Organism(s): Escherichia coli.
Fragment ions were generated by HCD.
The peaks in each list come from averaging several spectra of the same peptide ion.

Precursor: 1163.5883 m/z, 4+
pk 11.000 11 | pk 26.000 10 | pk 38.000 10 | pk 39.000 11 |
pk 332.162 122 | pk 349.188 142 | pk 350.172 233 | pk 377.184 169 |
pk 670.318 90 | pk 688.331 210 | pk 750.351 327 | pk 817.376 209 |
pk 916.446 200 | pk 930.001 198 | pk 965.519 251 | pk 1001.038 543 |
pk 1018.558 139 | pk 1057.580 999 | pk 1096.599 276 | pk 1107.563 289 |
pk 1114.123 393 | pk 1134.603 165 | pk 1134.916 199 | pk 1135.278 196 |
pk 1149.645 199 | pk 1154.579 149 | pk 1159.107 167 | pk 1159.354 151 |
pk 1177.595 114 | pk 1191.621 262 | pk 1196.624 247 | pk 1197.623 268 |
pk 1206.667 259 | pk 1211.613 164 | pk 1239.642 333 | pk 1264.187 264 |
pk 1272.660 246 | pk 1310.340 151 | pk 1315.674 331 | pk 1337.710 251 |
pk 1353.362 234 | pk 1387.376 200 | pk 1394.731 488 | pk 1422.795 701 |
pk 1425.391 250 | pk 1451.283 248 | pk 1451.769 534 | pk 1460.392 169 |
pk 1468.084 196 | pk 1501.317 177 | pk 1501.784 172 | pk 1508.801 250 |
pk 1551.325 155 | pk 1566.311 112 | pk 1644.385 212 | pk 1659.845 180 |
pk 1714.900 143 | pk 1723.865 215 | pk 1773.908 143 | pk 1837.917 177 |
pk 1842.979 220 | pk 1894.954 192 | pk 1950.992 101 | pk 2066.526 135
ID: FTGAN[+0.9840]TLEVEGEN[+0.9840]GKTVIN[+0.9840]FDNAIIAAGSRPIQLPFIPHEDPR 0.90
PTMs: deamidation on N5, deamidation on N13 and deamidation on N19
Chemical formula: C207H320N54O68
Bonds covered: 18 of 42
Protein match: Dihydrolipoyl dehydrogenase (lpdA, P0A9P0)
Organism: Escherichia coli
Peak assignments:
- y19^2, 1057.580
- y18^2, 1001.038
- y26^2, 1451.769
- y20^2, 1114.123
- y6, 750.351
- y9, 1107.563
- y30^3, 1096.599
- y23^2, 1264.187
- y22^2, 1206.667
- y24^2, 1337.710
- y17^2, 965.519
- y30^2, 1644.385
- b7-18, 688.331
- b8-18, 817.376
- y38^3, 1387.376
- b9-18, 916.446
- y31^3, 1134.916
- y21^2, 1149.645
- y16^2, 930.001
- b36^2, 1894.954
- y27^2, 1501.317
- b4, 377.184
- a4, 349.188